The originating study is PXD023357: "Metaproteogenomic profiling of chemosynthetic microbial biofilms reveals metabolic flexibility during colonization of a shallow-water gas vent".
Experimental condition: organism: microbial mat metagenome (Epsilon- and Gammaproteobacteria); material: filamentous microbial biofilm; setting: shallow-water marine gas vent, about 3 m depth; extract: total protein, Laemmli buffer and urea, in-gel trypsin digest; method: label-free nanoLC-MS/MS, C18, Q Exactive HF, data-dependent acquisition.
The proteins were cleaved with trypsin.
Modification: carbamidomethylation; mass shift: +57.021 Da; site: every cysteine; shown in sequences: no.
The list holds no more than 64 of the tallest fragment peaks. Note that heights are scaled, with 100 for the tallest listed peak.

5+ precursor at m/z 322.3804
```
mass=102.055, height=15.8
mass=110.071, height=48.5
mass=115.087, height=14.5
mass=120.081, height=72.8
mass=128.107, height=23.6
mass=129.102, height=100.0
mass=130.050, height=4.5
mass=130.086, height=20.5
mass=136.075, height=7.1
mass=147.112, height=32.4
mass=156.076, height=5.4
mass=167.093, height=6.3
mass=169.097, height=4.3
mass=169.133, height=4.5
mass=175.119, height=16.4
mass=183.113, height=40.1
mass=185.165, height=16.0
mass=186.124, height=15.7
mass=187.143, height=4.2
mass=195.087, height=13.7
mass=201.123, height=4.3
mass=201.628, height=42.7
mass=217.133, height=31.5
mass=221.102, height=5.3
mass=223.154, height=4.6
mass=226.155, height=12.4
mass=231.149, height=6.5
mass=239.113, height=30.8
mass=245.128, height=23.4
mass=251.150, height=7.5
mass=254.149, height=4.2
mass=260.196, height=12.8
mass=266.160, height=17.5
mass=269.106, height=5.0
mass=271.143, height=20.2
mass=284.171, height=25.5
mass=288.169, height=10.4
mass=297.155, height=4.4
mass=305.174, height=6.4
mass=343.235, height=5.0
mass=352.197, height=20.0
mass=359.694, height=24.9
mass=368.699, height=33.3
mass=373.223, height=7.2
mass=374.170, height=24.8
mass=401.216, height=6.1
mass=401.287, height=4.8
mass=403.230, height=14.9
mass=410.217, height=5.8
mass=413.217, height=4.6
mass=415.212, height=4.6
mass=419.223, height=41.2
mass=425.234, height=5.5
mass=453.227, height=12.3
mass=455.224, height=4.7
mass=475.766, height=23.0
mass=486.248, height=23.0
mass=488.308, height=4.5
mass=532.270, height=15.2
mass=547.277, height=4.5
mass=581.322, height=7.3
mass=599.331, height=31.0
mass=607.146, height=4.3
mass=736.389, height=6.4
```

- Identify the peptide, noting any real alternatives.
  {"GKPFEVLTHLAMHK": "99%"}

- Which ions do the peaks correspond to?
  129.10 y(1)-H2O, 120.08 imm F, 110.07 imm H, 419.22 y(7)^2, 368.70 y(6)^2, 147.11 y(1), 599.33 y(5), 284.17 y(2), 374.17 internal PFE, 486.25 y(4), 475.77 y(8)^2, 130.09 y(1)-NH3, 271.14 b(5)-H2O^2, 352.20 internal LTH, 266.16 y(2)-H2O, 102.06 imm E, 186.12 b(2), 453.23 internal HLAM, 373.22 internal KPF, 736.39 y(6), 410.22 y(7)-H2O^2, 413.22 b(4)-NH3, 415.21 y(3), 169.10 b(2)-NH3

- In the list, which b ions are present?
  b2.

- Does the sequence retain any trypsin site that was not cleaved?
  The peptide contains none.

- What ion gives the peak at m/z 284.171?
  At m/z 284.171: y(2), corresponding to the last 2 residues (HK), charge 1+.